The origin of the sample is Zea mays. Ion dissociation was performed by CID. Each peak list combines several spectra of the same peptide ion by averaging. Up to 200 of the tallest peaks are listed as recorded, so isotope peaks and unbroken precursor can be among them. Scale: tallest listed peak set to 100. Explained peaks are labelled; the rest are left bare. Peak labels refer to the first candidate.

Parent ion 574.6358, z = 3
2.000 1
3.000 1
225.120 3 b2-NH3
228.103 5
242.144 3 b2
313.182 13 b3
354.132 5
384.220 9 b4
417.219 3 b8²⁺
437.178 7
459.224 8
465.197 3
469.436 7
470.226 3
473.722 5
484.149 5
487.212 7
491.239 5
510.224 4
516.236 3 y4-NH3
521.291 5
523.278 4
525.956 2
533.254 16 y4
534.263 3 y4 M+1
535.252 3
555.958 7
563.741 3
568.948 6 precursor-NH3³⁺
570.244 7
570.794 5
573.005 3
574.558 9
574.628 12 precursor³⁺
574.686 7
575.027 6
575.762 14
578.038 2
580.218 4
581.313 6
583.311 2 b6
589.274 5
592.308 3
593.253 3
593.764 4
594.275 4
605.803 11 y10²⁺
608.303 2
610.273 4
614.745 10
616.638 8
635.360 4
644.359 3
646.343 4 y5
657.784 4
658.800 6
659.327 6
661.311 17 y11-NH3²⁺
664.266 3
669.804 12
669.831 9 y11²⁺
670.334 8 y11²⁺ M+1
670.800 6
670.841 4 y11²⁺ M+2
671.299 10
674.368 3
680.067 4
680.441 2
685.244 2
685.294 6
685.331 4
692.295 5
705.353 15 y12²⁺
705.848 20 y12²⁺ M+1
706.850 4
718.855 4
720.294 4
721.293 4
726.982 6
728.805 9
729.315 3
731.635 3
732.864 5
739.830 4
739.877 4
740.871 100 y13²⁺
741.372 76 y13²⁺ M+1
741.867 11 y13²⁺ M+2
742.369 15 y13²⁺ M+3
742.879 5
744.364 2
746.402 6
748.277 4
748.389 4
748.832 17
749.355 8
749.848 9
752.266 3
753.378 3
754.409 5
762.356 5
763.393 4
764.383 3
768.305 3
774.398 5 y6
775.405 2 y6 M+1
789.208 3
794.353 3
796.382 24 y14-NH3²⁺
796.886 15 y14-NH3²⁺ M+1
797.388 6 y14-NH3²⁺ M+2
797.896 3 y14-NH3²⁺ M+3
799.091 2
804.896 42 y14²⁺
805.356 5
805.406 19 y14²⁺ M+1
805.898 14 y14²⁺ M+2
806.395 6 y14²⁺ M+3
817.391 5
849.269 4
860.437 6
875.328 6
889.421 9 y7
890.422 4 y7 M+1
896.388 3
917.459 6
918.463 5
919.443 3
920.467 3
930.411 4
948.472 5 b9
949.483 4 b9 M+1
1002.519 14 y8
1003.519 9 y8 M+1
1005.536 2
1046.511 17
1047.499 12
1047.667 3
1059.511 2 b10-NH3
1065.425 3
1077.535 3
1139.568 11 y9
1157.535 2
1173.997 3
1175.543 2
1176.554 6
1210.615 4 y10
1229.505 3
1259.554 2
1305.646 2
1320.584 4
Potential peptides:
  IQAAQAHLDQLTQER: 99%
Modified residues: none
Chemical formula: C72H120N24O25
Calculated monoisotopic mass: 1720.8856 Da
Bonds covered: 11 of 14
Stretches of unproven order: T12-R15